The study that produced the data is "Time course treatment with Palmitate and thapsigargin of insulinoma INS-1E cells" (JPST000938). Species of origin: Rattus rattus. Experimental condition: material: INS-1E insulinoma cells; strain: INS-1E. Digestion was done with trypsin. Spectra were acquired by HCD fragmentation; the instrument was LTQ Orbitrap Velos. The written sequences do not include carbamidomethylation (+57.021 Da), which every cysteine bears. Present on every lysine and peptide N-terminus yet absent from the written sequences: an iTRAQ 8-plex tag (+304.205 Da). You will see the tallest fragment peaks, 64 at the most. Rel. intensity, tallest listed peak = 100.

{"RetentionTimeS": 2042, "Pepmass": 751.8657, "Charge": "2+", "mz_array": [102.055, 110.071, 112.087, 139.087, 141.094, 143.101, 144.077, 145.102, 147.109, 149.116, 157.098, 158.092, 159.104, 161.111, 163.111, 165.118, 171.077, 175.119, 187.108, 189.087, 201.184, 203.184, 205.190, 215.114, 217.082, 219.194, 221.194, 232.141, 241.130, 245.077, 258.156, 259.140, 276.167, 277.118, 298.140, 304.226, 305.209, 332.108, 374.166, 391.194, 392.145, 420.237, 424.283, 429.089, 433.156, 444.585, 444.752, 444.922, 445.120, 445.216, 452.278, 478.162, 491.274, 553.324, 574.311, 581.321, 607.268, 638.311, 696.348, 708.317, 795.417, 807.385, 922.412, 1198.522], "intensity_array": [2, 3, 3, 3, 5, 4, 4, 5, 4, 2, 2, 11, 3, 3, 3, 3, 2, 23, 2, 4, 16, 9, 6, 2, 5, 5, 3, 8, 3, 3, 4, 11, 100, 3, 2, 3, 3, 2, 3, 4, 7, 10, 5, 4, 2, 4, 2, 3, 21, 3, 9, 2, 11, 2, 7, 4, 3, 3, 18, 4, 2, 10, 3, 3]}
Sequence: FEDVTSEDTR (0.99)
Modified residues: only the fixed ones
Molecular formula: C56[13C]7H99N16[15N]O25
Backbone bonds with an ion: 8 of 9
Protein: ATP-dependent RNA helicase DHX33 (Dhx33, A6HGB4)
Protein positions: 148-157
Measured neutral mass: 1501.717 Da
Stretches of unproven order: S6-E7
Matched peaks: 102.055 = Imm-E; 112.087 = Imm-R-NH3; 158.092 = y1-NH3; 171.077 = internal-TS-H2O; 175.119 = y1; 189.087 = internal-TS; 217.082 = internal-SE; 245.077 = internal-ED; 258.156 = y2-H2O; 259.140 = y2-NH3; 276.167 = y2; 305.209 = intact tag; 332.108 = internal-SED; 374.166 = y3-NH3; 391.194 = y3; 424.283 = a1; 433.156 = internal-TSED; 452.278 = b1; 553.324 = a2; 581.321 = b2; 607.268 = y5; 696.348 = b3; 708.317 = y6; 795.417 = b4; 807.385 = y7; 922.412 = y8